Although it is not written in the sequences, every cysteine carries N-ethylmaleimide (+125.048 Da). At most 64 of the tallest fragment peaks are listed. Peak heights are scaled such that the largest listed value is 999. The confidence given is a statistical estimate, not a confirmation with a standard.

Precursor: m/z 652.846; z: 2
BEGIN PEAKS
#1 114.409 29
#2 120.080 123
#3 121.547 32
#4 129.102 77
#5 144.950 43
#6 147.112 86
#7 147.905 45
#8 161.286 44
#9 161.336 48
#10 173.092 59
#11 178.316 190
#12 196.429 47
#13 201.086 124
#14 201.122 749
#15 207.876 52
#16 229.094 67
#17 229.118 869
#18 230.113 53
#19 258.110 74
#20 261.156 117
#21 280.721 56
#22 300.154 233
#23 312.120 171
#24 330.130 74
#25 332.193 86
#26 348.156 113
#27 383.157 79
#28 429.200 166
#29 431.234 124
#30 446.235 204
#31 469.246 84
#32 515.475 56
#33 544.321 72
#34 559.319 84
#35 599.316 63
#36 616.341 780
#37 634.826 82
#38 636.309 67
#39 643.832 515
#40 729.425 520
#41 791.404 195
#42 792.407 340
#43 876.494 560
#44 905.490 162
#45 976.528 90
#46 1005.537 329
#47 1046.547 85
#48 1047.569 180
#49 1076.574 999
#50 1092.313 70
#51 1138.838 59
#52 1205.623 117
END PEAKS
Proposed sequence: VEAEFLGLNANK (confidence 99%)
PTMs: none
Molecular formula: C58H93N15O19
Bond coverage: 11 of 11
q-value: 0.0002
Annotation:
mz,ion
147.112,y1
261.156,y2
332.193,y3
446.235,y4
559.319,y5
616.341,y6
729.425,y7
876.494,y8
1005.537,y9
1076.574,y10
1205.623,y11
229.118,b2
300.154,b3
429.200,b4
129.102,y1-18
599.316,y6-17
201.122,a2
173.092,EA-28 internal
201.086,EA internal
312.120,EAE-18 internal
330.130,EAE internal
348.156,AEF internal
120.080,Imm-F

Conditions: Species in the dataset: Yarrowia lipolytica and Rhodotorula toruloides. The proteins were cleaved with trypsin. Acquired with HCD fragmentation.